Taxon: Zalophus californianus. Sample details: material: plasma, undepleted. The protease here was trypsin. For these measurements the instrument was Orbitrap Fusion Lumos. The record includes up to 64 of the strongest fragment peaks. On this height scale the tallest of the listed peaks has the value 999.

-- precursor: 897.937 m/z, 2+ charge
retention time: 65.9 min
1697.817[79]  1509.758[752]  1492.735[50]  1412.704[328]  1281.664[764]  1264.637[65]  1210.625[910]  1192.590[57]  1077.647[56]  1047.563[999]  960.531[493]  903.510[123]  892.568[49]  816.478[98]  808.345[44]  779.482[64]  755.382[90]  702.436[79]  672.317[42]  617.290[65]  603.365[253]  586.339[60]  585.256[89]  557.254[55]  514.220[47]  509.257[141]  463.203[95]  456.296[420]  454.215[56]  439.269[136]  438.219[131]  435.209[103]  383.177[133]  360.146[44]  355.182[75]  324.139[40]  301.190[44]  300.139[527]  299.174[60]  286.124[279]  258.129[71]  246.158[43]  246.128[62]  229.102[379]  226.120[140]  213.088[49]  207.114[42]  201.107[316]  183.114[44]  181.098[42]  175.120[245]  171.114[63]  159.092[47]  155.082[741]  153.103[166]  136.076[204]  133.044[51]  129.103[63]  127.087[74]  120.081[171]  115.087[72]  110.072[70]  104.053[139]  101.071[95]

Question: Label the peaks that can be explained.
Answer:
175.120: y1 +R
246.158: y2 +A
456.296: y4 +PL
603.365: y5 +F
702.436: y6 +V
816.478: y7 +N
903.510: y8 +S
960.531: y9 +G
1047.563: y10 +S
1210.625: y11 +Y
1281.664: y12 +A
1412.704: y13 +M
1509.758: y14 +P
755.382: y14++
1697.817: y16 +GM
155.082: b2 +PG
286.124: b3 +M
383.177: b4 +P
514.220: b5 +M
585.256: b6 +A
439.269: y4-NH3
586.339: y5-NH3
1264.637: y12-NH3
1492.735: y14-NH3
127.087: a2
258.129: a3
355.182: a4
201.107: int. MP-CO
229.102: int. MP
300.139: int. PMA
360.146: int. MPM
463.203: int. PMAY
104.053: M immonium
120.081: F immonium
136.076: Y immonium

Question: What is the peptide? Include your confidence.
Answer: PGMPMAYSGSNVFPLAR [confident]

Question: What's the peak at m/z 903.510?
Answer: m/z 903.510 is due to y8, that is, the last 8 residues (SNVFPLAR), charge 1+.